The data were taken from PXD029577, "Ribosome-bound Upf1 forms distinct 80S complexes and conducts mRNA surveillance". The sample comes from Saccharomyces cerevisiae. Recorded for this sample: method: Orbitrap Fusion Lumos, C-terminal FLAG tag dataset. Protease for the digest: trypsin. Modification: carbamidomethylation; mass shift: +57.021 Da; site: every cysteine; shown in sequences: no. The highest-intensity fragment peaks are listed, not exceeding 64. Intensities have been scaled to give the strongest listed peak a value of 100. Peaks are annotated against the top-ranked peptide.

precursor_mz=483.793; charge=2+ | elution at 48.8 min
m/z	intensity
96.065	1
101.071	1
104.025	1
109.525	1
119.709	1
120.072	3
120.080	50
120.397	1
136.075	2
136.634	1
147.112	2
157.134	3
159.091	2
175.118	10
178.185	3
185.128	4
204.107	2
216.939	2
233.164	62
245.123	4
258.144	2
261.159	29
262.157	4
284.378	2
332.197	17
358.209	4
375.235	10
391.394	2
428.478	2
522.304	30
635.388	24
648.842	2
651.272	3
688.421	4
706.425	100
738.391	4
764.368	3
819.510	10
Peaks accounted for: [(175.118, "y1"), (375.235, "y3"), (522.304, "y4"), (635.388, "y5"), (706.425, "y6"), (819.510, "y7"), (261.159, "b2"), (332.197, "b3"), (245.123, "y2-17"), (358.209, "y3-17"), (688.421, "y6-18"), (233.164, "a2"), (157.134, "internal LA-28"), (185.128, "internal LA"), (120.080, "imm. F")]
Sequence: FLALFISR
Conf.: very high
Formula: C48H75N11O10
Monoisotopic mass: 965.5698 Da
Matched intensity: 87%
Bonds covered: 6 of 7
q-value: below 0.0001
Taxon: Saccharomyces cerevisiae
Neutral mass: 965.571 Da